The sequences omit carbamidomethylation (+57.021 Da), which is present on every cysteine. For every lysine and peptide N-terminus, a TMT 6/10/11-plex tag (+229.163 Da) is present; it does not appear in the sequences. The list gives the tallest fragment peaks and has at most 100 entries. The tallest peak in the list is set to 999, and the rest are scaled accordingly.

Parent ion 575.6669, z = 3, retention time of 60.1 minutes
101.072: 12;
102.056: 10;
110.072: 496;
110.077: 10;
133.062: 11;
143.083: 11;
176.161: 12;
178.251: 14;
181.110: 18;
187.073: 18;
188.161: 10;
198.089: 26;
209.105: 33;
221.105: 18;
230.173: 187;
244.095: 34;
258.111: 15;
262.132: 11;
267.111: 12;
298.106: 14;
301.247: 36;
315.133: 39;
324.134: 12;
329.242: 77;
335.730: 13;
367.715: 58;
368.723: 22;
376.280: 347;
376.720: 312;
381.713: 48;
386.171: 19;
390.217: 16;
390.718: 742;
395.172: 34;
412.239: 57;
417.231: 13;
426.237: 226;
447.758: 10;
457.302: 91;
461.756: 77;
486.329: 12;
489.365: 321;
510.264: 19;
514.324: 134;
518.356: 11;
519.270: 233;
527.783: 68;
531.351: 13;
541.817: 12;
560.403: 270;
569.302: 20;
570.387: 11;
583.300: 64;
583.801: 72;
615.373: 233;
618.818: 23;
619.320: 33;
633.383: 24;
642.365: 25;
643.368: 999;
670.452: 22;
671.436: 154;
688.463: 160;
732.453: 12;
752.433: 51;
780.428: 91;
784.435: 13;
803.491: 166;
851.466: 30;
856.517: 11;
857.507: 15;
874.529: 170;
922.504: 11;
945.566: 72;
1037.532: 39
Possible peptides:
1. VQGEHAADQALK: high
PTMs: only the fixed ones
Calculated monoisotopic mass: 1723.9623 Da
Intensity explained: 88%
Cleavages seen: 11 of 11
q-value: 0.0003
Protein match: Diguanylate cyclase/phosphodiesterase with PAS/PAC sensor(S) (Dhaf_2313, B8FTB0)
Organism: Desulfitobacterium hafniense
Precursor neutral mass: 1723.979 Da
Annotated peaks: [(376.280, "y1"), (489.365, "y2"), (560.403, "y3"), (688.463, "y4"), (803.491, "y5"), (874.529, "y6"), (945.566, "y7"), (541.817, "y8++"), (329.242, "b1"), (457.302, "b2"), (514.324, "b3"), (643.368, "b4"), (780.428, "b5"), (390.718, "b5++"), (851.466, "b6"), (426.237, "b6++"), (922.504, "b7"), (461.756, "b7++"), (1037.532, "b8"), (519.270, "b8++"), (583.300, "b9++"), (618.818, "b10++"), (670.452, "y4-H2O"), (671.436, "y4-NH3"), (856.517, "y6-H2O"), (857.507, "y6-NH3"), (381.713, "b5-H2O++"), (417.231, "b6-H2O++"), (510.264, "b8-H2O++"), (301.247, "a1"), (486.329, "a3"), (615.373, "a4"), (752.433, "a5"), (143.083, "AA internal"), (181.110, "HA-CO internal"), (187.073, "GE internal"), (209.105, "HA internal"), (244.095, "DQ internal"), (258.111, "AAD internal"), (267.111, "EH internal"), (315.133, "QGE internal"), (324.134, "GEH internal"), (386.171, "AADQ internal"), (395.172, "GEHA internal"), (101.072, "Imm-Q"), (102.056, "Imm-E"), (110.072, "Imm-H"), (230.173, "tag ion"), (583.801, "b9++ iso1"), (619.320, "b10++ iso1")]

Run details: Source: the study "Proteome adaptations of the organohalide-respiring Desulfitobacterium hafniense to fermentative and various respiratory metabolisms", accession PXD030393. Sample: Desulfitobacterium hafniense DCB-2. Recorded for this sample: strain: DCB-2; material: cells; extract: OFF-Gel peptide fraction; fraction: 05. Digested with trypsin. Spectra from Orbitrap Fusion Lumos, fragmentation method HCD.